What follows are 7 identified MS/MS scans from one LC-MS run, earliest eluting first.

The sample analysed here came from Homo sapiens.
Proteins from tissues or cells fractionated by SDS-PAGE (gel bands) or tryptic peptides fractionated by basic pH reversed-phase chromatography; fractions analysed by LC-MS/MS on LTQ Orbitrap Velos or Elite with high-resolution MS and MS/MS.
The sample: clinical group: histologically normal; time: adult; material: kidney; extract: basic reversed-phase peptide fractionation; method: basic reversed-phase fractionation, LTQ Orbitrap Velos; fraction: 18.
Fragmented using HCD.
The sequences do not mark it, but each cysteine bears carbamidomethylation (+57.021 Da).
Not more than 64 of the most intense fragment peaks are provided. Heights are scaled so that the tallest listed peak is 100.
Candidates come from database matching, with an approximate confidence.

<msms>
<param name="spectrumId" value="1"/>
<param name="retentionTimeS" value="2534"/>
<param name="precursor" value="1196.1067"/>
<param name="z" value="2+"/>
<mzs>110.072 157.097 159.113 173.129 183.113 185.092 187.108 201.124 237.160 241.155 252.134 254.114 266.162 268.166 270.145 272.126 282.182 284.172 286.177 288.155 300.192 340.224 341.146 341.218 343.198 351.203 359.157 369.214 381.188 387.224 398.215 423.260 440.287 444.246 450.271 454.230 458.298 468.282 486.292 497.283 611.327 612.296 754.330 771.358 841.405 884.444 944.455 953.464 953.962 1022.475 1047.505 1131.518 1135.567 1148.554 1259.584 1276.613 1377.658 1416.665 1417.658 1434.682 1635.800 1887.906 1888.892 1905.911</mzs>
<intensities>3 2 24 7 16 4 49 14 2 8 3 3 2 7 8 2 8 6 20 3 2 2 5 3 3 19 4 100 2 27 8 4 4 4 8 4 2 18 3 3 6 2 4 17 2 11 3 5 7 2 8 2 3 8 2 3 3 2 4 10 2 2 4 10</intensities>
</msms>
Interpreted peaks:
immonium H 110.072
int PS-CO 157.097
a2 159.113
int VT-CO 173.129
int VT-H2O 183.113
int PS 185.092
b2 187.108
int VT 201.124
int PSS-H2O 254.114
y2-H2O 266.162
b3-H2O 268.166
int SSL-H2O 270.145
int PSS 272.126
int VVT-H2O 282.182
y2 284.172
b3 286.177
int SSL 288.155
int VVT 300.192
int PSSS 359.157
b4-H2O 369.214
y3-NH3 381.188
b4 387.224
y3 398.215
a5 458.298
b5-H2O 468.282
b5 486.292
y4 497.283
y5 611.327
y6-NH3 754.330
y6 771.358
y7 884.444
y17-H2O++ 944.455
y17++ 953.464
y17++ iso1 953.962
y8 1047.505
y9-NH3 1131.518
y9 1148.554
y10-NH3 1259.584
y10 1276.613
y11 1377.658
y12-H2O 1416.665
y12-NH3 1417.658
y12 1434.682
y17-H2O 1887.906
y17-NH3 1888.892
y17 1905.911
Rank 1: SVVTVPSSSLGTQTYICNVNHK
Certainty: confident
Lower-ranked matches: none in contention
PTMs: only the fixed ones
Theoretical neutral mass: 2390.1900 Da
Precursor neutral mass: 2390.199 Da

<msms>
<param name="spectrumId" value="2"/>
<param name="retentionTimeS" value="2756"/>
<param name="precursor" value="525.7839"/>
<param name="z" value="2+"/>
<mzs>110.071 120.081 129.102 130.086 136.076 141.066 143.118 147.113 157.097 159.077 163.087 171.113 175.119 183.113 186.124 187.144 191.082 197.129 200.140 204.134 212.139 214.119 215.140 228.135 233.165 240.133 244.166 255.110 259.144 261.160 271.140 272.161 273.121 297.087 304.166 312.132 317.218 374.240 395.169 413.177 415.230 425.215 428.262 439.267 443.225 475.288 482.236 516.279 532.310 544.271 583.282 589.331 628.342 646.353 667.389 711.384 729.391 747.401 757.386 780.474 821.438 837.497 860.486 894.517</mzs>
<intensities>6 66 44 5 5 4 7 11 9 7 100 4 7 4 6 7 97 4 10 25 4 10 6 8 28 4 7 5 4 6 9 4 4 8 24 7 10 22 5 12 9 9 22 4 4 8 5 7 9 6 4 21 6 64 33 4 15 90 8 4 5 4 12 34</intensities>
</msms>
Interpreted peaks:
immonium F 120.081
y1-H2O 129.102
y1-NH3 130.086
int TG-H2O 141.066
int GL-CO 143.118
y1 147.113
int TG 159.077
a1 163.087
int GL 171.113
y2-H2O 186.124
int IT-CO 187.144
b1 191.082
int IT-H2O 197.129
y2 204.134
int IT 215.140
int GLG 228.135
int ITG 272.161
int TGGG 273.121
b2 304.166
y3 317.218
y4 374.240
y5 475.288
y6 532.310
y7 589.331
y8-H2O 628.342
y8 646.353
y9-H2O 729.391
y9 747.401
y10 860.486
Rank 1: [Carbamyl]-FITGGGTGLGK
Certainty: confident
Lower-ranked matches: none in contention
PTMs: carbamylation on the N-terminus
Theoretical neutral mass: 1049.5506 Da
Precursor neutral mass: 1049.553 Da

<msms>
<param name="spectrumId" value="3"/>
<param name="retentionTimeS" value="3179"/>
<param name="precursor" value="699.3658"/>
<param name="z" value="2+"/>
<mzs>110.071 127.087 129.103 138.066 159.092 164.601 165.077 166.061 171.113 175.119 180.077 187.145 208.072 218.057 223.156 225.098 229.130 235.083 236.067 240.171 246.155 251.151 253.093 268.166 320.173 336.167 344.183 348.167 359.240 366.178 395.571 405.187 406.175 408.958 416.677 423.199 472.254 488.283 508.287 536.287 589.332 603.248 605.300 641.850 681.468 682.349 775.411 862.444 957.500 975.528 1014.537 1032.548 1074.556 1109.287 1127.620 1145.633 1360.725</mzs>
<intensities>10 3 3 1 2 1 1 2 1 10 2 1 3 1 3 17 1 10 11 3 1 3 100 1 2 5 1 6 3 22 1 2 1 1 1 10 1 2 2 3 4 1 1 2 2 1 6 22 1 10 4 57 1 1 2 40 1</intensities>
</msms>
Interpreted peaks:
immonium H 110.071
immonium W 159.092
int LG 171.113
y1 175.119
int HL-CO 223.156
a2 225.098
y2-NH3 229.130
b2-H2O 235.083
y2 246.155
int HL 251.151
b2 253.093
int TEL 344.183
b3-H2O 348.167
y3 359.240
b3 366.178
b4-H2O 405.187
b4 423.199
y4 488.283
a5 508.287
b5 536.287
y5 589.332
b6-H2O 605.300
y11++ 641.850
y6 775.411
y7 862.444
y8 975.528
y9-H2O 1014.537
y9 1032.548
y10-H2O 1127.620
y10 1145.633
Rank 1: DHLGLSWTELAR
Certainty: confident
Lower-ranked matches: none in contention
PTMs: none
Theoretical neutral mass: 1396.7099 Da
Precursor neutral mass: 1396.717 Da

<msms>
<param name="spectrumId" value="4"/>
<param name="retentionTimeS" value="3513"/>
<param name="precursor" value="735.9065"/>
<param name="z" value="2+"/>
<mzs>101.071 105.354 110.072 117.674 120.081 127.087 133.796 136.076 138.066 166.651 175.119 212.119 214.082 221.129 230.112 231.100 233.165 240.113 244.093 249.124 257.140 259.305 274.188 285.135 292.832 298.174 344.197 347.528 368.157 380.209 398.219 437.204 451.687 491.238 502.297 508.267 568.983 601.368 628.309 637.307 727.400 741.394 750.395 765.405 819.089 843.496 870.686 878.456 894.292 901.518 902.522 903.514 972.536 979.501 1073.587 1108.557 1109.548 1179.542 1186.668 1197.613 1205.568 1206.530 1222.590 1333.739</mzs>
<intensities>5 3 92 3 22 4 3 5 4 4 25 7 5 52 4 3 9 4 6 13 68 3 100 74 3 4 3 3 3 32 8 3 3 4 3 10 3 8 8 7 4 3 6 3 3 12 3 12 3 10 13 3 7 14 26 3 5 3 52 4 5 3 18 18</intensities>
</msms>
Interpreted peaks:
immonium H 110.072
immonium F 120.081
y1 175.119
a2 257.140
y2 274.188
b2 285.135
b3-H2O 380.209
b3 398.219
y4 502.297
y5 601.368
b5 628.309
b6 741.394
y7 843.496
y8 972.536
y9 1073.587
y10 1186.668
b10 1197.613
y11 1333.739
Rank 1: HFLTEIEVLDVR
Certainty: confident
Lower-ranked matches: none in contention
PTMs: none
Theoretical neutral mass: 1469.7878 Da
Precursor neutral mass: 1469.798 Da

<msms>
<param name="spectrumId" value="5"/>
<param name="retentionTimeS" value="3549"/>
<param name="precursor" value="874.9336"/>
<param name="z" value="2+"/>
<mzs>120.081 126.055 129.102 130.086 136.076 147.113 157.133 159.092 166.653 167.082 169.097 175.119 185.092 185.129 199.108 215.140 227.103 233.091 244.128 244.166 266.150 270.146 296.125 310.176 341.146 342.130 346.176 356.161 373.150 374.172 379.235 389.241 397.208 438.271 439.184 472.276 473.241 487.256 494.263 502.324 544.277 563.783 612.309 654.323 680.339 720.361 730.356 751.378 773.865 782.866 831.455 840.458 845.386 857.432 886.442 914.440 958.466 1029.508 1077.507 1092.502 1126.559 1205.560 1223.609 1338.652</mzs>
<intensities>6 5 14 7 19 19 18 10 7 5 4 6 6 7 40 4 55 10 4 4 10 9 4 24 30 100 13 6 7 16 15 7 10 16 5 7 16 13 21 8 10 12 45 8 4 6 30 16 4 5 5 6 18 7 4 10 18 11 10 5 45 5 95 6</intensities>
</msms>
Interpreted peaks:
y1-H2O 129.102
y1-NH3 130.086
immonium Y 136.076
y1 147.113
a2 157.133
immonium W 159.092
int PA 169.097
b2 185.129
int PE-CO 199.108
int PE 227.103
int PPA 266.150
y2 310.176
int PEN[Deamidated] 342.130
int DWA 373.150
int PPAI 379.235
int PAID 397.208
int PEN[Deamidated]P 439.184
y3 473.241
int PPAID 494.263
y4 544.277
y9++ 563.783
y10++ 612.309
int PAIDWA 654.323
int PPAIDW 680.339
b7 720.361
y5 730.356
y13-H2O++ 773.865
y13++ 782.866
y6 845.386
y7 958.466
y8 1029.508
y9 1126.559
y10 1223.609
Rank 1: ALPEN[Deamidated]PPAIDWAYYK
Certainty: confident
Lower-ranked matches: none in contention
PTMs: deamidation on N5
Theoretical neutral mass: 1747.8457 Da
Precursor neutral mass: 1747.853 Da

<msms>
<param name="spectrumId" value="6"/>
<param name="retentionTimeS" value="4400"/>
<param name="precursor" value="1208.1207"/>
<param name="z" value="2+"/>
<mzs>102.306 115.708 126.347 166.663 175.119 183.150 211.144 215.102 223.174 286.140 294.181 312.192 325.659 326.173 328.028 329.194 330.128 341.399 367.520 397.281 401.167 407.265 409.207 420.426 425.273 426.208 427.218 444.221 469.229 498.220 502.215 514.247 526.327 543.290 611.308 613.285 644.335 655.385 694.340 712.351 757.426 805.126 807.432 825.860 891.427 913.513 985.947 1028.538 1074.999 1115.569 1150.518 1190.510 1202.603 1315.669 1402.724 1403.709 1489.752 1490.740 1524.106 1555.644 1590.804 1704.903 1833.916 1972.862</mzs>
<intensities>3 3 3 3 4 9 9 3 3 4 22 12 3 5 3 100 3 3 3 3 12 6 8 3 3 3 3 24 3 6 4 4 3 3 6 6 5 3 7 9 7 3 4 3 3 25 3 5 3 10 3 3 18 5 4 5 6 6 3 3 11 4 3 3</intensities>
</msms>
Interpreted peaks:
y1 175.119
int PL-CO 183.150
int PL 211.144
int DV 215.102
b3 286.140
int PLT-H2O 294.181
int PLT 312.192
int DPL 326.173
y3 329.194
int DVD 330.128
b4 401.167
int PLTI 425.273
y4-H2O 426.208
int DPLT 427.218
y4 444.221
b5 498.220
int PLTIT 526.327
y5 543.290
b6 611.308
y6 644.335
b7-H2O 694.340
b7 712.351
y7 757.426
b8-H2O 807.432
y9 913.513
y10 1028.538
y11 1115.569
y12 1202.603
y14 1402.724
y15 1489.752
y16 1590.804
Rank 1: ADVDPLTITSSLSSDGVLTVN[Deamidated]GPR
Certainty: confident
Lower-ranked matches: none in contention
PTMs: deamidation on N21
Theoretical neutral mass: 2414.2177 Da
Precursor neutral mass: 2414.227 Da

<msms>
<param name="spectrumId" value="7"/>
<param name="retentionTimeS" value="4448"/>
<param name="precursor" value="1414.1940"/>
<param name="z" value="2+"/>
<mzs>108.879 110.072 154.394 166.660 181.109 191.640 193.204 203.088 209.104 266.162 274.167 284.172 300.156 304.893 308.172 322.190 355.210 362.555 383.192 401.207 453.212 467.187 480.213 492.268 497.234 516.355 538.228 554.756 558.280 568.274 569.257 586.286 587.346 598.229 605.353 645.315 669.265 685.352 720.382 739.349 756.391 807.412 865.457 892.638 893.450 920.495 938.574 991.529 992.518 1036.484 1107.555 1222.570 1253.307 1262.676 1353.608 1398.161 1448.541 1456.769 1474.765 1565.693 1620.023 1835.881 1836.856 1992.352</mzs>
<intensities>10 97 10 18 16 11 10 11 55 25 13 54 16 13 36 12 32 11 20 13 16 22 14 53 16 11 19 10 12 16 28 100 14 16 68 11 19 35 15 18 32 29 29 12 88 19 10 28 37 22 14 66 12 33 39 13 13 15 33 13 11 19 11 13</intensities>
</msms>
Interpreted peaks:
immonium H 110.072
int AH-CO 181.109
int AH 209.104
y2-H2O 266.162
y2 284.172
b3 300.156
int VAH 308.172
int LHA 322.190
y3 355.210
b4-H2O 383.192
b4 401.207
int SDLH 453.212
int HVDD 467.187
y4 492.268
b5-H2O 497.234
b6-H2O 568.274
b6-NH3 569.257
b6 586.286
y5 605.353
b7 685.352
y6 720.382
b8 756.391
y7 807.412
a9 865.457
b9 893.450
y8 920.495
y9 991.529
b10 992.518
b11 1107.555
b12 1222.570
y12 1262.676
b13 1353.608
y14-H2O 1456.769
y14 1474.765
b15 1565.693
y17 1835.881
b18 1836.856
Rank 1: DALTNAVAHVDDMPN[Deamidated]ALSALSDLHAHK
Certainty: confident
Lower-ranked matches: none in contention
PTMs: deamidation on N15
Theoretical neutral mass: 2826.3607 Da
Precursor neutral mass: 2826.373 Da